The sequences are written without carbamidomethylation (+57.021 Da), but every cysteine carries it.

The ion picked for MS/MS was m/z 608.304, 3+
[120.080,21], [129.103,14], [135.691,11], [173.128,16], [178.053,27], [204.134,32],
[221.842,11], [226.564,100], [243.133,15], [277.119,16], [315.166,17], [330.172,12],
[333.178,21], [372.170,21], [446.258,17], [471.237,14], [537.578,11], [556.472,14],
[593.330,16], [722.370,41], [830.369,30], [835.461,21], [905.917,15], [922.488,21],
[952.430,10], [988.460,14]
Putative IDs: {"FSHVSTGGGASLEFLEGK": "99%"}
Mods: none; Chemical formula: C81H123N21O27; Matched intensity: 59%; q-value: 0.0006; From protein: Phosphoglycerate kinase (pgk, A0ABX5QUW8); Neutral mass: 1821.890 Da; Order taken from the database: F1-H3, S5-G9, G17-K18
Ion assignments:
  120.080 F immonium
  129.103 y1-H2O
  204.134 y2
  243.133 int. LE
  277.119 int. EF
  315.166 y3-H2O
  333.178 y3
  372.170 b3
  446.258 y4
  471.237 b4
  593.330 y5
  722.370 y6
  830.369 b9
  835.461 y7
  922.488 y8
  988.460 b11

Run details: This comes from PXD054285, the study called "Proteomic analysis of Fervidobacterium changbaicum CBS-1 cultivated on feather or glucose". Organism of origin: Fervidobacterium changbaicum. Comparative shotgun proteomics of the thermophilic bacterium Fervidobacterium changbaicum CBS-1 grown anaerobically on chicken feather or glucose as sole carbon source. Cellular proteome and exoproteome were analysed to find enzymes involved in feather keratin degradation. Bead-beating protein extraction, short SDS-PAGE migration, single band excision, cysteine alkylation, trypsin digestion; Exploris 480 data-dependent acquisition, label-free spectral counting. Sample conditions: strain: CBS-1; genome: CP026721. Proteolysis: trypsin. Instrument of acquisition: Orbitrap Exploris 480.